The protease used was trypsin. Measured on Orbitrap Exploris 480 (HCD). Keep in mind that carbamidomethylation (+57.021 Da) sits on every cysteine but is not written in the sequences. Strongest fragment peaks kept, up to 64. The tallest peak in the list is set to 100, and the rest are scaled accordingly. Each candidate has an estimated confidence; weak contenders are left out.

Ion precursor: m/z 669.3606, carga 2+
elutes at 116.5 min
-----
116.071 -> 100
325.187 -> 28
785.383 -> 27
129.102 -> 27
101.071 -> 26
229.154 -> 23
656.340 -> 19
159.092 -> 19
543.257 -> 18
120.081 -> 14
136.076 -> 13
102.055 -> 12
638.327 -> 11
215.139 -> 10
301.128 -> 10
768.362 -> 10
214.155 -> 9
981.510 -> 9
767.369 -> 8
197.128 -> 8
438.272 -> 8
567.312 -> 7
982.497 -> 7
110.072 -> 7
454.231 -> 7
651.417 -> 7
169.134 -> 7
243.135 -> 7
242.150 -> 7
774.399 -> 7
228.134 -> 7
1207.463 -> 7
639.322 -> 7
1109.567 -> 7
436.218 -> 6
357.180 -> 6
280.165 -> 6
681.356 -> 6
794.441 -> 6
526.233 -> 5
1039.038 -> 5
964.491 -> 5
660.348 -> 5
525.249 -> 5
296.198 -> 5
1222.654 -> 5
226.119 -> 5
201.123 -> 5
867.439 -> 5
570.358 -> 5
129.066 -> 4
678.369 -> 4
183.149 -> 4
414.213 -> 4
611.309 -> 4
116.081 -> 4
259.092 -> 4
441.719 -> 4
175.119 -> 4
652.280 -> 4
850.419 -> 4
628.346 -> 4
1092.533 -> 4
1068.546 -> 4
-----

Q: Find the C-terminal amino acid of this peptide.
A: Proline (P).

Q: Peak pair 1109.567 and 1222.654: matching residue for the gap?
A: Gap: 113.087 | Match: leucine or isoleucine (L/I) | Residue mass: 113.084

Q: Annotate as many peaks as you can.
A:
101.071 Q immonium
102.055 a1
116.071 y1
159.092 W immonium
169.134 internal PV-CO
197.128 internal PV
214.155 internal QL-CO
215.139 a2
228.134 internal NI
229.154 y2
242.150 internal QL
243.135 b2
301.128 internal WN
325.187 internal PVQ
357.180 internal NIE
414.213 internal IWN
438.272 y4-H2O
454.231 internal NIEP
525.249 b4-H2O
526.233 b4-NH3
543.257 b4
628.346 a5
638.327 b5-H2O
639.322 b5-NH3
656.340 b5
660.348 parent-H2O 2+
767.369 b6-H2O
768.362 b6-NH3
785.383 b6
964.491 b8-NH3
981.510 b8
1092.533 b9-NH3
1109.567 b9
1222.654 b10

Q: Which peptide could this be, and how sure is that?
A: EIWNIEPVQLP [99%]

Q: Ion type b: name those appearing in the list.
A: b2, b4, b5, b6, b8, b9 and b10.

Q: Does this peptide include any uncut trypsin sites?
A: There are none.

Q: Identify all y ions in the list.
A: y1 and y2.